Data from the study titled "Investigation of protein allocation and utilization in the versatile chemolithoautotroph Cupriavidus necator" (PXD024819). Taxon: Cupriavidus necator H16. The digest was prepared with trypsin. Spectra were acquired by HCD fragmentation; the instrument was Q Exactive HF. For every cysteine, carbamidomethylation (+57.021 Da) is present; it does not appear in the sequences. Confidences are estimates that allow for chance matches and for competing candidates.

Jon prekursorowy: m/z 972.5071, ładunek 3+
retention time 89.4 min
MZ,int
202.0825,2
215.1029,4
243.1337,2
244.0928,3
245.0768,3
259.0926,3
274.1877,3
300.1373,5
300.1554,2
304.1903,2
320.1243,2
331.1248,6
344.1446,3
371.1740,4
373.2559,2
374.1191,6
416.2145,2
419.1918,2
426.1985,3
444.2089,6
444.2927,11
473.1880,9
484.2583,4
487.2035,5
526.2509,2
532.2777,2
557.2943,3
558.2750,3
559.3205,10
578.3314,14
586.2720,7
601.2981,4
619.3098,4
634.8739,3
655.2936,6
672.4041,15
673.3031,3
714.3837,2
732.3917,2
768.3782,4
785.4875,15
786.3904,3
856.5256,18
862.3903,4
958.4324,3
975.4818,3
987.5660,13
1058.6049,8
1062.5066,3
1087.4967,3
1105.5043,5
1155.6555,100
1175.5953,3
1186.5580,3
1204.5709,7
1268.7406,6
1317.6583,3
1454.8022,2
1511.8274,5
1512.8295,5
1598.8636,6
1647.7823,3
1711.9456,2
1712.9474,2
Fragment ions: 274.1877 [y2 +VR]; 373.2559 [y3 +V]; 444.2927 [y4 +A]; 559.3205 [y5 +D]; 672.4041 [y6 +I]; 785.4875 [y7 +L]; 856.5256 [y8 +A]; 987.5660 [y9 +M]; 1058.6049 [y10 +A]; 1155.6555 [y11 +P]; 578.3314 [y11++]; 1268.7406 [y12 +L]; 634.8739 [y12++]; 1454.8022 [y14 +GE]; 1511.8274 [y15 +G]; 1598.8636 [y16 +S]; 1711.9456 [y17 +L]; 215.1029 [b2 +VD]; 344.1446 [b3 +E]; 473.1880 [b4 +E]; 586.2720 [b5 +I]; 673.3031 [b6 +S]; 786.3904 [b7 +L]; 958.4324 [b9 +GD]; 1105.5043 [b10 +F]; 1204.5709 [b11 +V]; 1317.6583 [b12 +L]; 1647.7823 [b16]; 655.2936 [b6-H2O]; 768.3782 [b7-H2O]; 1087.4967 [b10-H2O]; 1186.5580 [b11-H2O]; 558.2750 [a5]; 202.0825 [internal SGG]; 243.1337 [internal EI]; 244.0928 [internal GGE]; 245.0768 [internal DE]; 259.0926 [internal EE]; 300.1373 [internal PAM]; 300.1554 [internal GEL]; 320.1243 [internal GDF]; 331.1248 [internal SGGE]; 371.1740 [internal PAMA]; 374.1191 [internal DEE]; 419.1918 [internal GDFV]; 484.2583 [internal PAMAL]; 487.2035 [internal DEEI]; 1512.8295 [y15 13C]; 1712.9474 [y17 13C]
Call: VDEEISLGDFVLSGGELPAMALIDAVVR
Posterior probability: 0.99
Share of listed intensity explained: 89% | Species: Cupriavidus necator | Measured neutral mass: 2914.499 Da | Residues whose order the peaks leave open: V1-D2, G8-D9, G15-E16, V27-R28